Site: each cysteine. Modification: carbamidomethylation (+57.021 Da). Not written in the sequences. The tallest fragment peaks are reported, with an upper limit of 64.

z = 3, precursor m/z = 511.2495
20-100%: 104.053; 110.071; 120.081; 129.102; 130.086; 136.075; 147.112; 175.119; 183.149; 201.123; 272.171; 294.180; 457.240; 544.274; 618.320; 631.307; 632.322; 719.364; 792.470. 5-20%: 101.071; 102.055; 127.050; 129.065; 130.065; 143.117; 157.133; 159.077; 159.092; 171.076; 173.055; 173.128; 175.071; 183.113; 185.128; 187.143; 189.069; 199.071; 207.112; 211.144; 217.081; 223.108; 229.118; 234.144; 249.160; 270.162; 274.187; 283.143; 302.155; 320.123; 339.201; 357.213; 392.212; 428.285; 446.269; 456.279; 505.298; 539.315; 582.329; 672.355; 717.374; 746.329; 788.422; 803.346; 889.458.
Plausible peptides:
1) KVEVTDGGDSSYFK - 0.99
Theoretical neutral mass: 1530.7202 Da
Precursor error: +4.2 ppm
Explained intensity: 46%
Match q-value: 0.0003
Order taken from the database: K1-E3, T5-D6
Fragment ions: 129.10: y1-H2O+; 136.08: Imm-Y; 147.11: y1+; 294.18: y2+; 120.08: Imm-F; 130.09: y1-NH3+; 631.31: y5+; 457.24: y3+; 544.27: y4+; 357.21: b3+; 456.28: b4+; 746.33: y6+; 270.16: b5-H2O++; 803.35: y7+; 428.29: a4+; 211.14: b2-NH3+; 339.20: b3-H2O+; 102.06: Imm-E; 539.32: b5-H2O+; 672.36: b6+

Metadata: The sample was digested using trypsin. Spectrometer: Q Exactive. Fragments with a clear isotope pattern were recalculated as singly charged ions.